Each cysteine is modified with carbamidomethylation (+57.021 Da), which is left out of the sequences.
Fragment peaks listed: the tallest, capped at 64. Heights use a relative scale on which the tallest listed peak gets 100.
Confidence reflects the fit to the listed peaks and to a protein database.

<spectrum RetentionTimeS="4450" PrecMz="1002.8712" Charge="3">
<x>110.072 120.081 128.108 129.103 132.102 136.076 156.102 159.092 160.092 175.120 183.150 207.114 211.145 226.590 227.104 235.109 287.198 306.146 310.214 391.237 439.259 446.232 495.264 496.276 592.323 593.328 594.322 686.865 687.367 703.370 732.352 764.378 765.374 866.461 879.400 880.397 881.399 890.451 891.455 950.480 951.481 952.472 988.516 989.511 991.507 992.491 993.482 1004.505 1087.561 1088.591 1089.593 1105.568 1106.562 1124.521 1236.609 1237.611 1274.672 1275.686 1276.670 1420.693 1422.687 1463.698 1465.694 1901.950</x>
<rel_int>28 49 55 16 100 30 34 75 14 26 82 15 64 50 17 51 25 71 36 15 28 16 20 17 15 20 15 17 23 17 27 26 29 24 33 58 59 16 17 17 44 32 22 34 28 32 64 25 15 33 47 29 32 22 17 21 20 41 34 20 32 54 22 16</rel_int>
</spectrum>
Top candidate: EFDVVIWVVVSKDSQFEGIQDQILGR
Estimated confidence: 50%
Precursor neutral mass: 3005.592 Da
Fragment annotation: 175.120 is y1; 1275.686 is y11; 703.370 is b6; 988.516 is b8; 1087.561 is b9; 866.461 is b15^2; 1004.505 is b17^2; 1901.950 is y17-H2O; 951.481 is y17-H2O^2; 120.081 is imm. F; 159.092 is imm. W

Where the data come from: The sample derives from Arabidopsis thaliana. Conditions of this sample: strain: Col-0; genotype: wild type; treatment: 15N metabolic labelling. The protease here was trypsin. The peptide ions were fragmented by HCD; the mass spectrometer was Orbitrap Exploris 240.